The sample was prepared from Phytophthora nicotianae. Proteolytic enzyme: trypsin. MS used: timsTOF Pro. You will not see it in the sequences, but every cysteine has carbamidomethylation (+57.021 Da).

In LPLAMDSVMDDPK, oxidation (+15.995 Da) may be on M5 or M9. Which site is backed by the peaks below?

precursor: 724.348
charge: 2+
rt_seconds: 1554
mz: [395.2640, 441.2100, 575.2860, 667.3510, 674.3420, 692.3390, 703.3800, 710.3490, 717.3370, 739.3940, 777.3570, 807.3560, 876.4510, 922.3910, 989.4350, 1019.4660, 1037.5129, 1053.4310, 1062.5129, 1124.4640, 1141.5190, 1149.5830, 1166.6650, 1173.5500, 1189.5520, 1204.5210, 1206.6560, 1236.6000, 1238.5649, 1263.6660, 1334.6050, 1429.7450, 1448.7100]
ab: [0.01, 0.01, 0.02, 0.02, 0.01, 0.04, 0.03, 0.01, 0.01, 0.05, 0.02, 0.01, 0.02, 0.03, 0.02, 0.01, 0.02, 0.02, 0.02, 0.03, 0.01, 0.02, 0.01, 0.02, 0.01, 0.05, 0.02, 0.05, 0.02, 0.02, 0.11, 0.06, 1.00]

Assigned site M9: LPLAMDSVM[+15.9949]DDPK. Evidence: y7 at 807.3560 and y8 at 922.3910. Fits M9. Does not fit M5.

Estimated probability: 99%
Explained peaks: 807.3560 is y7, 922.3910 is y8, 1053.4310 is y9, 1124.4640 is y10, 1334.6050 is y12, 395.2640 is b4, 1204.5210 is b11, 989.4350 is y9-CH4SO, 1173.5500 is y11-CH4SO, 710.3490 is b7-H2O